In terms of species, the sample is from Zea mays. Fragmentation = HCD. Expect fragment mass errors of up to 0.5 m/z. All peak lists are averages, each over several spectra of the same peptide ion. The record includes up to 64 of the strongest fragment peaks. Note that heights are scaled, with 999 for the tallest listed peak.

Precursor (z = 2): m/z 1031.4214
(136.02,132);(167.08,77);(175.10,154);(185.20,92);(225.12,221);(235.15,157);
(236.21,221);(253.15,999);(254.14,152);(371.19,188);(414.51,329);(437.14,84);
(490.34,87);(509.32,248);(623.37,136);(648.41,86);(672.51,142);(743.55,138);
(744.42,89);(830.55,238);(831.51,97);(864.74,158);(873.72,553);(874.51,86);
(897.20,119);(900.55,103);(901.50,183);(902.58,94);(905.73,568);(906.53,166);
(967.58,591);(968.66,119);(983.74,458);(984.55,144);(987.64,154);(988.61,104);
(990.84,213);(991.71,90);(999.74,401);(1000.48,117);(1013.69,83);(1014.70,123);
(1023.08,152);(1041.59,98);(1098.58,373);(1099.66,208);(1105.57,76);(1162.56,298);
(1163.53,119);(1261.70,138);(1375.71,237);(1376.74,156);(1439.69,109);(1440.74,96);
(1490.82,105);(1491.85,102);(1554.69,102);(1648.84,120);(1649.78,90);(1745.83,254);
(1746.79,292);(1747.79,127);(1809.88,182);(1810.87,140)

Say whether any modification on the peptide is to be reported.
Yes, modified as follows: oxidation on M11.

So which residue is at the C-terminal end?
Arginine (R)

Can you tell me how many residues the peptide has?
Peptide length = 19 residues.

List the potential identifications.
1. DHPSADNYGGM(ox)ASAYGNYR (prob. 99%)

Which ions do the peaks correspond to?
175.10 = y1, 509.32 = y4, 672.51 = y5, 743.55 = y6, 830.55 = y7, 901.50 = y8, 1105.57 = y10, 1162.56 = y11, 1439.69 = y13, 1554.69 = y14, 1809.88 = y17, 905.73 = y17(2+), 253.15 = b2, 437.14 = b4, 623.37 = b6, 900.55 = b8, 235.15 = b2-18, 490.34 = b5-18, 225.12 = a2, 136.02 = Y immonium, 831.51 = y7 iso1, 902.58 = y8 iso1, 1163.53 = y11 iso1, 1440.74 = y13 iso1, 1810.87 = y17 iso1

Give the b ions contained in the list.
b2, b4, b6 and b8.